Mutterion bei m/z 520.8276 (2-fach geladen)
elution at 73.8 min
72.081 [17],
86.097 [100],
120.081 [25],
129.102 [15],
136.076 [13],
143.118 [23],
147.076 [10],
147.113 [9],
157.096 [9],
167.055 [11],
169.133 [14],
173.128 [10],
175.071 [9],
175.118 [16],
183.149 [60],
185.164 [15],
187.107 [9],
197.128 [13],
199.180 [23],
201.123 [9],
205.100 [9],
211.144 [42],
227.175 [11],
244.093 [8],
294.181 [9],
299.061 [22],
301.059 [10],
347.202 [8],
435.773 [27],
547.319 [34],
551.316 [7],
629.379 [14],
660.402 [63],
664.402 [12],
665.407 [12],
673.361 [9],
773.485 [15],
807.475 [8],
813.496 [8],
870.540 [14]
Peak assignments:
m/z 175.118: y1 +R
m/z 347.202: y3 +AT
m/z 547.319: y5 +SL
m/z 660.402: y6 +I
m/z 773.485: y7 +I
m/z 870.540: y8 +P
m/z 435.773: y8^2
m/z 143.118: a2
m/z 86.097: imm(L/I)
Call: GLPIISLATR, 99%
Formula: C47H85N13O13
Calculated monoisotopic mass: 1039.6390 Da
Mass error: +1.6 ppm
Bond coverage: 6 of 9
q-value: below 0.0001
Observed mass: 1039.641 Da
Residues whose order the peaks leave open: G1-L2, S6-L7, A8-T9

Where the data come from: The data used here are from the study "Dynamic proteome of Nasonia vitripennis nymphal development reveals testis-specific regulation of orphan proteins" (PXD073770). The sample derives from Nasonia vitripennis. The peptides result from digestion with trypsin. Data were collected on Q Exactive HF.